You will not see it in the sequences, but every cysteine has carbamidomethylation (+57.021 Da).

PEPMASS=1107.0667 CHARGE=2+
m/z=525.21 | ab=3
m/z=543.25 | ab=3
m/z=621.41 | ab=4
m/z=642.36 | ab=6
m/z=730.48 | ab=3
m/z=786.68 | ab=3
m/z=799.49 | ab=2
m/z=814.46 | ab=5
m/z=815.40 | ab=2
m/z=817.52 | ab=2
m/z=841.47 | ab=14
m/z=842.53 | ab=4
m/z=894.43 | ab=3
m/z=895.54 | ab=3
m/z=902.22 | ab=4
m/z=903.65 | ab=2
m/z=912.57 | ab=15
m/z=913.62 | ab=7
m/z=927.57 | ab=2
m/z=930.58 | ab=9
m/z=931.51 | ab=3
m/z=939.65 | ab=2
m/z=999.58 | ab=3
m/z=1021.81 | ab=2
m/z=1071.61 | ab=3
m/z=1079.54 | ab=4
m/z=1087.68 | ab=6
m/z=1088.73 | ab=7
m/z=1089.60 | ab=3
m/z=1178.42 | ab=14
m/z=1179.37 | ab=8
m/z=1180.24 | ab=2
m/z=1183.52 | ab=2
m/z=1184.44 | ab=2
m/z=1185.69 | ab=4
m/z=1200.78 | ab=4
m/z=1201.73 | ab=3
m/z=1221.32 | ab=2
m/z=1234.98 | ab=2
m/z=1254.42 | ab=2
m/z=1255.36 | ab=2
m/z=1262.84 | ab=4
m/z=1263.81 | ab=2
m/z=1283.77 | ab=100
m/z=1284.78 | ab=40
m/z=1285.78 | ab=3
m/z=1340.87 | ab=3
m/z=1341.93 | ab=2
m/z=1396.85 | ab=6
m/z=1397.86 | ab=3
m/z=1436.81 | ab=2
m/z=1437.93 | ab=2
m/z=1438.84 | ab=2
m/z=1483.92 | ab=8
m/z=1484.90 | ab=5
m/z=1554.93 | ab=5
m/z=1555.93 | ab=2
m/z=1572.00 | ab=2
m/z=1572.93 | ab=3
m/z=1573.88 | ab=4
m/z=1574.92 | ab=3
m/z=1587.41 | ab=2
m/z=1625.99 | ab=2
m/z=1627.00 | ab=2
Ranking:
- CSLVQAASIPVCLGPDDVIAK (confidence 90%)
Formula: C95H161N25O31S2
Monoisotopic mass: 2212.1232 Da
Explained intensity: 59%
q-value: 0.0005
Measured neutral mass: 2212.119 Da
Identified fragments:
814.46 y8+
927.57 y9+
1087.68 y10+
1283.77 y12+
1396.85 y13+
1483.92 y14+
1554.93 y15+
1625.99 y16+
730.48 b7+
817.52 b8+
930.58 b9+
799.49 b8-H2O+
912.57 b9-H2O+
999.58 a10+
815.40 y8+ M+1
931.51 b9+ M+1
1284.78 y12+ M+1
1397.86 y13+ M+1
1484.90 y14+ M+1
1555.93 y15+ M+1
1627.00 y16+ M+1

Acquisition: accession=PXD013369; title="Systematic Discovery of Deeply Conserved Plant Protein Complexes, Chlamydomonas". The origin of the sample is Chlamydomonas reinhardtii. Experimental condition: run type: fraction series; strain: UTEX 2337 (cell wall-less); material: whole cells; extract: nuclear extract (CelLytic PN kit); method: size exclusion fractionation (BioSep-SEC-s4000), Orbitrap Fusion; fraction: 27. Digest: trypsin. Expect fragment mass errors of up to 0.5 m/z.